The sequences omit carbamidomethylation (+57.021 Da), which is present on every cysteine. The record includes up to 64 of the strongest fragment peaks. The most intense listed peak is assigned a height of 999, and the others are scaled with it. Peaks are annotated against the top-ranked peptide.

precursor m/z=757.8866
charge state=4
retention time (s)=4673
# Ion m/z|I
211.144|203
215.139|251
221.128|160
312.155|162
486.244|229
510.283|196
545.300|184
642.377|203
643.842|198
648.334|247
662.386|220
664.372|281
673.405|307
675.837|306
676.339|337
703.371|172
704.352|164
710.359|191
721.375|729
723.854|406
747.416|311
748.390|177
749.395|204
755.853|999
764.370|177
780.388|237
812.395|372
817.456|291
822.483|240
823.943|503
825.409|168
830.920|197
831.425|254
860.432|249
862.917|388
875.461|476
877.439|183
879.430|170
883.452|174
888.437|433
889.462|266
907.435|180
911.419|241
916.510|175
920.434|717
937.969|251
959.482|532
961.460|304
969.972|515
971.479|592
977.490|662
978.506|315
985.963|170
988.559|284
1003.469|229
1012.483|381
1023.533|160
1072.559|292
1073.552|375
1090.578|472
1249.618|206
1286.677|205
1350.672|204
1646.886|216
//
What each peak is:
  755.853 y12²⁺
  920.434 y15²⁺
  977.490 b8
  959.482 b8-H2O
  969.972 y16²⁺
  875.461 y7
  1090.578 b9
  888.437 y15-CH4SO²⁺
  723.854 y12-CH4SO²⁺
  862.917 y14²⁺
  1012.483 b17-NH3²⁺
  1073.552 b9-NH3
  812.395 y13²⁺
  676.339 y11²⁺ isotope
  747.416 b6
  673.405 y5
  675.837 y11²⁺
  961.460 y16-NH3²⁺
  1072.559 b9-H2O
  988.559 y8
  831.425 b14-H2O²⁺ isotope
  215.139 int TI
  937.969 y16-CH4SO²⁺
  648.334 b5
  911.419 y15-H2O²⁺
  1249.618 y10
  1286.677 b11-H2O
  1350.672 y11
  211.144 b2-NH3
  643.842 b11-H2O²⁺
  830.920 b14-H2O²⁺
  545.300 y4
  703.371 b12²⁺
Peptide: VKEYQVETIVDTLCTNM[Oxidation]LSDKEQLR 99%
Formula: C128H214N34O46S2
Precursor error: +9.2 ppm
Matched intensity: 61%
Protein: Cullin-associated NEDD8-dissociated protein 1 (CAND1, Q86VP6)
Organism: Homo sapiens
Neutral mass: 3027.517 Da

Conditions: The biological source of the sample is Homo sapiens. Peptides were produced with trypsin as the protease. MS/MS on Q Exactive HF, fragmentation by HCD.